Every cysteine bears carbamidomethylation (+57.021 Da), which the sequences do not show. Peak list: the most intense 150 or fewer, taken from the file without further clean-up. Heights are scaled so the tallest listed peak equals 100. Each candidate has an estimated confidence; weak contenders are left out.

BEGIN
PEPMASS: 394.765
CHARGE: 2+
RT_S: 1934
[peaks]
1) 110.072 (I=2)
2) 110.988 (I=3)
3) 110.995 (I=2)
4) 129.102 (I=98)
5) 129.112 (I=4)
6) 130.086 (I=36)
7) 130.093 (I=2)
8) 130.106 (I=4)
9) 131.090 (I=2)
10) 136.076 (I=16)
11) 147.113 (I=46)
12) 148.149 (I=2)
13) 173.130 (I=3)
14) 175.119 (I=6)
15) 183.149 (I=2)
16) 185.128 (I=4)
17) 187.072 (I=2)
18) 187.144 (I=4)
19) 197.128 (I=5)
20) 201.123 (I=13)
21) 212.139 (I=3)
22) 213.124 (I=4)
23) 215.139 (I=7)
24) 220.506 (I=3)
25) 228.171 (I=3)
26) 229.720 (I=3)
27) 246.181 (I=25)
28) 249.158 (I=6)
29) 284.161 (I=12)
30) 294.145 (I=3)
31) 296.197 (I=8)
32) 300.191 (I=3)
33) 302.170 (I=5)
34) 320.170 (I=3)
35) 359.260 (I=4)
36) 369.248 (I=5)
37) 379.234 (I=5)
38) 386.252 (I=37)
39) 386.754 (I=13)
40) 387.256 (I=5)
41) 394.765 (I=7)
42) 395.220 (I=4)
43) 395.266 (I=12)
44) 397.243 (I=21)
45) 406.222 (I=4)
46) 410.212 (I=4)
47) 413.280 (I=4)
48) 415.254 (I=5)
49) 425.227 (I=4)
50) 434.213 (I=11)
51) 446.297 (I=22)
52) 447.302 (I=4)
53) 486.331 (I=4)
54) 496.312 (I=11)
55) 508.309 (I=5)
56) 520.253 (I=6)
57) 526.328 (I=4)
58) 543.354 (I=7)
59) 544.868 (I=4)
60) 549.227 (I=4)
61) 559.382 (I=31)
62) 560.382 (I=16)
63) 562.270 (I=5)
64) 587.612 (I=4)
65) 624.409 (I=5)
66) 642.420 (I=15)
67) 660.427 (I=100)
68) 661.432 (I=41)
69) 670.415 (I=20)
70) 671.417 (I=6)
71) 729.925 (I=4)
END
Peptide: KTLSLVK [99%]
Mods: none
Formula: C36H69N9O10
Explained intensity: 71%
Source protein: Endoplasmic reticulum-Golgi intermediate compartment protein 2 (ERGIC2, Q96RQ1)
Protein's organism: Homo sapiens
Residues the ladder does not order: none
Annotated peaks: 129.102 [y1-H2O], 130.086 [y1-NH3], 131.090 [y1-NH3 iso1], 147.113 [y1], 173.130 [int. LS-CO], 201.123 [int. LS], 212.139 [b2-H2O], 213.124 [b2-NH3], 215.139 [y4-NH3^2], 228.171 [y2-H2O], 246.181 [y2], 284.161 [int. TLS-H2O], 300.191 [int. SLV], 302.170 [int. TLS], 359.260 [y3], 386.252 [parent-NH3^2], 386.754 [parent-NH3^2 iso1], 387.256 [parent-NH3^2 iso2], 394.765 [parent^2], 415.254 [int. TLSL], 446.297 [y4], 447.302 [y4 iso1], 526.328 [b5-NH3], 543.354 [b5], 559.382 [y5], 560.382 [y5 iso1], 624.409 [b6-H2O], 642.420 [b6], 660.427 [y6], 661.432 [y6 iso1]

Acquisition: The analysed material came from Homo sapiens. Enzyme used for proteolysis: trypsin. The fragments were produced by HCD.